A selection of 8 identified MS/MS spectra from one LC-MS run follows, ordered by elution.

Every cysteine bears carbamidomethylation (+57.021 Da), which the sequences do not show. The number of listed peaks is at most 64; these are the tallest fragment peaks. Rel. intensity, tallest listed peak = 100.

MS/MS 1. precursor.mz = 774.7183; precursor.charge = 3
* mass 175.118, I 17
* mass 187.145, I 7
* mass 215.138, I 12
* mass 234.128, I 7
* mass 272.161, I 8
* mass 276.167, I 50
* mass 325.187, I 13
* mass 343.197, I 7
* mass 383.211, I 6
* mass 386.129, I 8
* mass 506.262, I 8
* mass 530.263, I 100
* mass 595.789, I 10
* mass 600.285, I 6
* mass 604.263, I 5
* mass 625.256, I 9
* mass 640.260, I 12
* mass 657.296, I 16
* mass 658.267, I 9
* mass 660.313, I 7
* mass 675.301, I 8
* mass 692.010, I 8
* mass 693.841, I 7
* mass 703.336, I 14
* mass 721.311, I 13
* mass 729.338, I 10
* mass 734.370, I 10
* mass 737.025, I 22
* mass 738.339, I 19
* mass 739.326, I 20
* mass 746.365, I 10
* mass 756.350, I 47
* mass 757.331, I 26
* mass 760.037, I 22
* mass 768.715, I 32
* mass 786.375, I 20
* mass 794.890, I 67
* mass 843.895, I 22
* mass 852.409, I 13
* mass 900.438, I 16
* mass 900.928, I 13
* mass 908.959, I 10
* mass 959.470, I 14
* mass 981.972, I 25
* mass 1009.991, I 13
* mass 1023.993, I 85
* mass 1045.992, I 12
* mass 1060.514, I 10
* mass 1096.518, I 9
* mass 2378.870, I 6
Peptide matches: {"LTQYIDGQGRPRTSQSEETR": "probable"}
Mass error: -1.3 ppm; Share of listed intensity explained: 53%; Cleavages seen: 10 of 19; Measured neutral mass: 2321.133 Da
Fragment ions:
175.12 → y(1)
187.15 → a(2)
215.14 → b(2)
276.17 → y(2)
325.19 → b(3)-H2O
343.20 → b(3)
506.26 → b(4)
595.79 → y(10)++
693.84 → y(12)-NH3++
703.34 → y(18)+++
734.37 → b(6)
737.03 → y(19)+++
768.72 → precursor-H2O+++
786.38 → y(14)-NH3++
794.89 → y(14)++
843.90 → y(15)-NH3++
852.41 → y(15)++
900.44 → y(16)-NH3++
959.47 → b(17)++
981.97 → y(17)-NH3++
1023.99 → b(18)++
1045.99 → y(18)-NH3++
1096.52 → y(19)-NH3++

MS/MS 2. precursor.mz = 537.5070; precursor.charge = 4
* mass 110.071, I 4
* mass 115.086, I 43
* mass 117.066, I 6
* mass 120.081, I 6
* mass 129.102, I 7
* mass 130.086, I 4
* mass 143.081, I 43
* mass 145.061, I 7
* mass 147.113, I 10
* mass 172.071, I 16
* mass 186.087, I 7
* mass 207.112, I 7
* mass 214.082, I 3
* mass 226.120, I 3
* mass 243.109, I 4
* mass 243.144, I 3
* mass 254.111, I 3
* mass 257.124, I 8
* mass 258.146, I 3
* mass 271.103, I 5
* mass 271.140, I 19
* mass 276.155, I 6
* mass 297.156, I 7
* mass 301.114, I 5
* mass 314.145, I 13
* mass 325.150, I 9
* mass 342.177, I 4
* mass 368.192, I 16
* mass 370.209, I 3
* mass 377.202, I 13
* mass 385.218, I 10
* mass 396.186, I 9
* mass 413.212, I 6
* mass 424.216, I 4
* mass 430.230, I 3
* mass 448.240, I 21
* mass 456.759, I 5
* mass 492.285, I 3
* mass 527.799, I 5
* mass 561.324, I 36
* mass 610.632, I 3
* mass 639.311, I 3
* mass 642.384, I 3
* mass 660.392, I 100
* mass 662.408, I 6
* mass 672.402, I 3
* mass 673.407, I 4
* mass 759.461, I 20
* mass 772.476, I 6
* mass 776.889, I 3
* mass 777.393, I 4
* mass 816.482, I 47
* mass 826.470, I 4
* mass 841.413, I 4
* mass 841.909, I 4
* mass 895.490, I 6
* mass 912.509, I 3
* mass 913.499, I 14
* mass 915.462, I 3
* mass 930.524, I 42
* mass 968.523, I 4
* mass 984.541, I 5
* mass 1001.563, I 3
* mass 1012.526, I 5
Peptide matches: {"SGSSFETQHHHLLHCLEK": "probable"}
Mass error: -1.2 ppm; Share of listed intensity explained: 14%; Cleavages seen: 6 of 17; Measured neutral mass: 2145.999 Da
Fragment ions:
110.07 → imm. H
117.07 → a(2)
120.08 → imm. F
129.10 → y(1)-H2O
130.09 → y(1)-NH3
145.06 → b(2)
147.11 → y(1)
214.08 → b(3)-H2O
258.15 → y(2)-H2O
276.16 → y(2)
301.11 → b(4)-H2O
448.24 → y(7)-NH3++
639.31 → y(15)+++
776.89 → y(12)++
777.39 → y(12)++ isotope
841.41 → y(13)++
841.91 → y(13)++ isotope
Further peaks fit a co-eluting peptide: AANGVVLATEK/2 at m/z 536.80, with b(2) 143.08, b(3) 257.12, b(4) 314.15, y(3) 377.20, b(5) 413.21, y(5) 561.32, y(6) 660.39, y(7) 759.46, y(8) 816.48, y(9) 930.52, y(10) 1001.56

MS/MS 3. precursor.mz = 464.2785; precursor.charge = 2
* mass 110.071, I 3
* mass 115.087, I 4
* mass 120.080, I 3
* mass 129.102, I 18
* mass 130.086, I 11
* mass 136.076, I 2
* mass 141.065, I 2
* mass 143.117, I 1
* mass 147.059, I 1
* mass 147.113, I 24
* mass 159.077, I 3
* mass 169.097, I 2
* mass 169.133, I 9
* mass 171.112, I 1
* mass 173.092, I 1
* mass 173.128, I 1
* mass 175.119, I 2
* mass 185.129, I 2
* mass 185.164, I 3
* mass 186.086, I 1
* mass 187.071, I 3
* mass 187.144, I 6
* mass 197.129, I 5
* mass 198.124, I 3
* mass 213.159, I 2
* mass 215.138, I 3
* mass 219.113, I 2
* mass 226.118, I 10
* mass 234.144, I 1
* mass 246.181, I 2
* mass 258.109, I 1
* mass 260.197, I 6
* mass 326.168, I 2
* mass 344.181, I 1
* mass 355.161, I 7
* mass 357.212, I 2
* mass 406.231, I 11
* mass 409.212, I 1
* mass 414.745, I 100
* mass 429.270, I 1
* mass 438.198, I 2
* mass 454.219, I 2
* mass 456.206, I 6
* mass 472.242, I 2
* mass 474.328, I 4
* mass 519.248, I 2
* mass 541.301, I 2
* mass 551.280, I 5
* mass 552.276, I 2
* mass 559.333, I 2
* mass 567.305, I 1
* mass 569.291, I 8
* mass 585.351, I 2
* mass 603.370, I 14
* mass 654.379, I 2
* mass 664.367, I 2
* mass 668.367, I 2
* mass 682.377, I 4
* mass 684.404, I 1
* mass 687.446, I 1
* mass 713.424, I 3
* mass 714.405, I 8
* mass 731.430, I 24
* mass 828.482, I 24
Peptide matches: {"VPQETLLK": "secure"}
Mass error: -1.3 ppm; Share of listed intensity explained: 82%; Cleavages seen: 6 of 7; Organism: Mus musculus; Measured neutral mass: 926.542 Da
Fragment ions:
129.10 → y(1)-H2O
130.09 → y(1)-NH3
147.11 → y(1)
169.13 → a(2)
187.14 → internal-TL-CO
197.13 → b(2)
198.12 → internal-PQ-CO
215.14 → internal-TL
226.12 → internal-PQ
258.11 → internal-QE
260.20 → y(2)
326.17 → internal-ETL-H2O
344.18 → internal-ETL
355.16 → internal-PQE
357.21 → y(6)-H2O++
406.23 → y(7)-NH3++
414.75 → y(7)++
456.21 → internal-PQET
472.24 → internal-QETL
474.33 → y(4)
569.29 → internal-PQETL
603.37 → y(5)
668.37 → b(6)
682.38 → internal-PQETLL
713.42 → y(6)-H2O
714.41 → y(6)-NH3
731.43 → y(6)
828.48 → y(7)

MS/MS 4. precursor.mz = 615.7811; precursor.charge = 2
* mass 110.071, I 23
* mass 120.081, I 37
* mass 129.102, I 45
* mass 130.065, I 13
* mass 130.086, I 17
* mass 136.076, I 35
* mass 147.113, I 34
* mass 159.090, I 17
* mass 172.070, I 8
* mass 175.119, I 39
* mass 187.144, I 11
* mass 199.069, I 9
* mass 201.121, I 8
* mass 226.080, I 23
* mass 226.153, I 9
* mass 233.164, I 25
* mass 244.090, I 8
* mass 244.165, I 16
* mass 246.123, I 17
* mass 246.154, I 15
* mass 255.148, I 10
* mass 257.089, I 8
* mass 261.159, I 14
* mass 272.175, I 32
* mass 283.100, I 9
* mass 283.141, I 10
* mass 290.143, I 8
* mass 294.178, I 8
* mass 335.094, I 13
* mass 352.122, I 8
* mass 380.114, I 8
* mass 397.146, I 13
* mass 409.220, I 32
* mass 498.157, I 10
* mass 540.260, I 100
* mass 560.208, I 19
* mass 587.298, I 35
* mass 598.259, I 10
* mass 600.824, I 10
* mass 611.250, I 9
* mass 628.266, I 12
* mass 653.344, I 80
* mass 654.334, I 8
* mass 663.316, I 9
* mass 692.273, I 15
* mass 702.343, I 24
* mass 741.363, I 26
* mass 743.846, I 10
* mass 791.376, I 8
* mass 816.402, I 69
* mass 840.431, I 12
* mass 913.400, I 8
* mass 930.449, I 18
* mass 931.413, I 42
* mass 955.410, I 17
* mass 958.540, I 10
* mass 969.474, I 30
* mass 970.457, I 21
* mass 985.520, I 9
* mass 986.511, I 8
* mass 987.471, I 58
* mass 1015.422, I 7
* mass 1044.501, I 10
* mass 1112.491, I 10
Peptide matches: {"ENGNYIMYAR": "secure"}
Mass error: -1.8 ppm; Share of listed intensity explained: 41%; Cleavages seen: 8 of 9; Measured neutral mass: 1229.548 Da
Fragment ions:
136.08 → imm. Y
172.07 → internal-NG
175.12 → y(1)
226.08 → b(2)-H2O
244.09 → b(2)
246.15 → y(2)
283.10 → b(3)-H2O
397.15 → b(4)-H2O
409.22 → y(3)
540.26 → y(4)
560.21 → b(5)-H2O
653.34 → y(5)
816.40 → y(6)
930.45 → y(7)
987.47 → y(8)

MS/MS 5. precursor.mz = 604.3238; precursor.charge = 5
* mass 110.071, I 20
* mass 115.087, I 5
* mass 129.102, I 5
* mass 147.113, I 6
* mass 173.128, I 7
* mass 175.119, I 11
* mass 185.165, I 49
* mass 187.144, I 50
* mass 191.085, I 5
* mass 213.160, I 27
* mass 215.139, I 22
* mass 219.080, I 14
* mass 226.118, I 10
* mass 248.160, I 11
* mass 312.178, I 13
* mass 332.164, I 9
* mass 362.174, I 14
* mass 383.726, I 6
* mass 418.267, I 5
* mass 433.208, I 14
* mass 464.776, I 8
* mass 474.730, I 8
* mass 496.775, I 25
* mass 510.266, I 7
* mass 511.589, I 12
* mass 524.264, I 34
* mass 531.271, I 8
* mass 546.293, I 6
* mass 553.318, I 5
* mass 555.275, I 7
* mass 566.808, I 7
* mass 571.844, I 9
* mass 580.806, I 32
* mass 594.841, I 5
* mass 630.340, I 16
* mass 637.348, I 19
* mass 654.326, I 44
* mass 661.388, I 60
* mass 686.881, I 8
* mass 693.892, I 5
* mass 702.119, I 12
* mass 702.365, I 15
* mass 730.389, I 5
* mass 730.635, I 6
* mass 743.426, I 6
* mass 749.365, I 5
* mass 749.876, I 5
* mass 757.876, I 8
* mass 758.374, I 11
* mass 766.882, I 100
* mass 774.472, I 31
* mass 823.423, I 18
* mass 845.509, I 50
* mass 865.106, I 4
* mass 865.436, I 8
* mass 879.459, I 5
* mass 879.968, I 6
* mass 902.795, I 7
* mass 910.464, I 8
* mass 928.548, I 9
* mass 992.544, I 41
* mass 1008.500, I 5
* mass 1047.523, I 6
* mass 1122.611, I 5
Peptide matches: {"VLVLEDRAPEHIIPQPTQTDRAPEHR": "probable"}
Mass error: -0.5 ppm; Share of listed intensity explained: 37%; Cleavages seen: 10 of 25; Organism: Mus musculus; Measured neutral mass: 3016.583 Da
Fragment ions:
110.07 → imm. H
175.12 → y(1)
185.17 → a(2)
213.16 → b(2)
312.18 → y(2)
511.59 → y(13)+++
555.28 → y(9)++
630.34 → b(11)++
654.33 → y(11)++
686.88 → b(12)++
743.43 → b(13)++
757.88 → y(13)-H2O++
758.37 → y(13)-NH3++
766.88 → y(13)++
823.42 → y(14)++
865.11 → y(22)+++
865.44 → y(22)+++ isotope
879.97 → y(15)++
1122.61 → b(10)
Further peaks fit a co-eluting peptide: TLM[+15.9949]ALGSVAVTK/2 at m/z 603.84, with y(1) 147.11, b(2) 215.14, y(2) 248.16, b(3) 362.17, y(4) 418.27, b(4) 433.21, b(5) 546.29, y(7) 661.39, y(8) 774.47, y(9) 845.51, y(10) 992.54

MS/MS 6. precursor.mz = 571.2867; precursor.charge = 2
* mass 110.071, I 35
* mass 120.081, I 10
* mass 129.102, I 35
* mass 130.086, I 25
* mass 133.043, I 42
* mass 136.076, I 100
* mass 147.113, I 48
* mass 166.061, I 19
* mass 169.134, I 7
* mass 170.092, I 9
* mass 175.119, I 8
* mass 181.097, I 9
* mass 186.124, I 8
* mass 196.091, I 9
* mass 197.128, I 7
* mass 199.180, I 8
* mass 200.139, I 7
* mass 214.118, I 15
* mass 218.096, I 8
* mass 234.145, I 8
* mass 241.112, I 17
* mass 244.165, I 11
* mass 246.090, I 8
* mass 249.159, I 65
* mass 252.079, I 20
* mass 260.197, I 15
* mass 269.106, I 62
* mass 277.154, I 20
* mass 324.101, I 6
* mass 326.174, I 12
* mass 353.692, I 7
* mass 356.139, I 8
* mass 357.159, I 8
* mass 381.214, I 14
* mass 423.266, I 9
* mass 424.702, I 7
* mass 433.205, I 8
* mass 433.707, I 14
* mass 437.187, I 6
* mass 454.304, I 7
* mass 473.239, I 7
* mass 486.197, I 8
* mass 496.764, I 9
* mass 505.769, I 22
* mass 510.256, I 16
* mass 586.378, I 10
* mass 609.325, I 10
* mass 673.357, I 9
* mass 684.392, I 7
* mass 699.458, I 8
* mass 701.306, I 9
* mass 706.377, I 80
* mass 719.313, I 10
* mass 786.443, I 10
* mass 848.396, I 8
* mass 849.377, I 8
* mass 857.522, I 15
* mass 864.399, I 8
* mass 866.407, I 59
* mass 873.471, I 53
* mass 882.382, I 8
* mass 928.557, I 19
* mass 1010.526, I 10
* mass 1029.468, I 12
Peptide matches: {"MHSLSYYLK": "secure"}
Mass error: -4.3 ppm; Share of listed intensity explained: 42%; Cleavages seen: 7 of 8; Organism: Mus musculus; Measured neutral mass: 1140.559 Da
Fragment ions:
110.07 → imm. H
129.10 → y(1)-H2O
130.09 → y(1)-NH3
136.08 → imm. Y
147.11 → y(1)
241.11 → a(2)
260.20 → y(2)
269.11 → b(2)
356.14 → b(3)
496.76 → y(8)-H2O++
505.77 → y(8)++
673.36 → y(5)
701.31 → b(6)-H2O
719.31 → b(6)
786.44 → y(6)
873.47 → y(7)
882.38 → b(7)
1010.53 → y(8)

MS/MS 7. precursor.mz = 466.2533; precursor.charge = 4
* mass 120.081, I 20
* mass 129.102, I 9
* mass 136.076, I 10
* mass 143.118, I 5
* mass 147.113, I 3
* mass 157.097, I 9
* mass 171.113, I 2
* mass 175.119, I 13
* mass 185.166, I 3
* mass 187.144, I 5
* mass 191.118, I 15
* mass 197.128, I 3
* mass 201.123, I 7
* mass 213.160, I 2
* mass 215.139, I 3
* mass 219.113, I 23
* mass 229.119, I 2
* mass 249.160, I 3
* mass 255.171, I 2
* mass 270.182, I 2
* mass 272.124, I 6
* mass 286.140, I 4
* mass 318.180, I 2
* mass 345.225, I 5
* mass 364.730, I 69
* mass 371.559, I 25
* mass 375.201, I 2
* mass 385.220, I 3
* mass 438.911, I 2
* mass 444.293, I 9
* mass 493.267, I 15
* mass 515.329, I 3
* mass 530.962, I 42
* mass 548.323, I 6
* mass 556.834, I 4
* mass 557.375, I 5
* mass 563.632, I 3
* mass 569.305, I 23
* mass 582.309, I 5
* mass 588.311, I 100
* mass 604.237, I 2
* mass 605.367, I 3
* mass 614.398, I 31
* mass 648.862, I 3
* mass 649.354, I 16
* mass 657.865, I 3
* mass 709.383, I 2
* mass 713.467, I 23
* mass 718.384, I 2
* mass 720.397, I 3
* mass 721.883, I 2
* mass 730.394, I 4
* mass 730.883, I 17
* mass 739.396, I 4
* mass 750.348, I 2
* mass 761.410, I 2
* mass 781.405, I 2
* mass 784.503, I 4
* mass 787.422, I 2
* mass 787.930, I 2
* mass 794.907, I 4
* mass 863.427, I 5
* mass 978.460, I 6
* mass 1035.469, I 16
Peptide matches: {"VGDLYSDLRDGRNLLR": "secure"}
Mass error: +1.9 ppm; Share of listed intensity explained: 64%; Cleavages seen: 9 of 15; Measured neutral mass: 1860.984 Da
Fragment ions:
129.10 → a(2)
136.08 → imm. Y
157.10 → b(2)
175.12 → y(1)
201.12 → internal-DL-CO
229.12 → internal-DL
272.12 → b(3)
286.14 → internal-GDL
364.73 → y(6)++
371.56 → y(9)+++
385.22 → internal-DLR
438.91 → y(11)+++
493.27 → y(12)+++
515.33 → y(4)
530.96 → y(13)+++
548.32 → y(9)-NH3++
556.83 → y(9)++
569.31 → y(14)+++
588.31 → y(15)+++
648.86 → y(11)-H2O++
649.35 → y(11)-NH3++
657.87 → y(11)++
730.39 → y(12)-H2O++
730.88 → y(12)-NH3++
739.40 → y(12)++
787.42 → y(13)-NH3++
787.93 → y(13)-NH3++ isotope
Further peaks fit a co-eluting peptide: FAVGIVIGR/2 at m/z 466.29, with b(2) 219.11, b(3) 318.18, y(3) 345.23, b(4) 375.20, y(4) 444.29, y(5) 557.38, y(6) 614.40, y(7) 713.47, y(8) 784.50

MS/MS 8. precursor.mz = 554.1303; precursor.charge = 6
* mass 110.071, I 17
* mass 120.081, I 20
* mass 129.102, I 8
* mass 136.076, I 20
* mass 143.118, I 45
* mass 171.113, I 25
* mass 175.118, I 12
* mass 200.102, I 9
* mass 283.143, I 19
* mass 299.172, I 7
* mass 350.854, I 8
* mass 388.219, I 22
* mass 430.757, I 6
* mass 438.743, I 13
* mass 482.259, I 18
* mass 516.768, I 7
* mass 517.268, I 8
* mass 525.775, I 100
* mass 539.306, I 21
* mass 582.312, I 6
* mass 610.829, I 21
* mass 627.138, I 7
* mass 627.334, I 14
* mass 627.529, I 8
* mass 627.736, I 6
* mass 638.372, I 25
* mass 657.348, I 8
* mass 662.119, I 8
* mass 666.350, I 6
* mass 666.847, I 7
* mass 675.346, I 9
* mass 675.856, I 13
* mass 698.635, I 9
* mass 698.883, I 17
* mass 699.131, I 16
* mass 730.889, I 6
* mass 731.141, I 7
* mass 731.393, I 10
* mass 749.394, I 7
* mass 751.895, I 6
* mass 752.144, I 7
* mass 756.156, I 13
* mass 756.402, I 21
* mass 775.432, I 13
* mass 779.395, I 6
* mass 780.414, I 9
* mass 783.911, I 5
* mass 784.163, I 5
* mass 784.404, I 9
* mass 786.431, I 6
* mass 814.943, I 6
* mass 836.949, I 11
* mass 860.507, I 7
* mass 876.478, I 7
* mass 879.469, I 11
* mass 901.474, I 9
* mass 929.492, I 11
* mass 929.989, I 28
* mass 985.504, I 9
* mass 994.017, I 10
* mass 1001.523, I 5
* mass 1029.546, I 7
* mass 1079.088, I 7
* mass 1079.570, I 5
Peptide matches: {"VAQTEFDRQAEVTRLLLEGISSTHVNHLR": "probable"}
Mass error: -1.5 ppm; Share of listed intensity explained: 53%; Cleavages seen: 13 of 28; Measured neutral mass: 3318.738 Da
Fragment ions:
110.07 → imm. H
120.08 → imm. F
143.12 → a(2)
171.11 → b(2)
175.12 → y(1)
200.10 → internal-AQ
299.17 → b(3)
350.85 → y(9)+++
388.22 → y(6)++
438.74 → y(7)++
482.26 → y(8)++
516.77 → y(9)-H2O++
517.27 → y(9)-NH3++
525.78 → y(9)++
539.31 → y(4)
582.31 → y(10)++
610.83 → y(11)++
638.37 → y(5)
666.35 → y(12)-H2O++
666.85 → y(12)-H2O++ isotope
675.35 → y(12)++
775.43 → y(6)
876.48 → y(7)
929.49 → b(16)++

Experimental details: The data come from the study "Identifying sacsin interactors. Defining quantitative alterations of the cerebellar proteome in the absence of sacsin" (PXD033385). The study covers Homo sapiens and Mus musculus. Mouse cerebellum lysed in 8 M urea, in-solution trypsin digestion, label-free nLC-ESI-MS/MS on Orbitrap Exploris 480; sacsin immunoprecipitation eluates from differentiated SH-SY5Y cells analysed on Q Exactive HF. The sample: strain: C57BL/6; material: cerebellum; genotype: wild type; extract: whole tissue lysate (8 M urea); method: Orbitrap Exploris 480. Protease: trypsin. Dissociation method: HCD.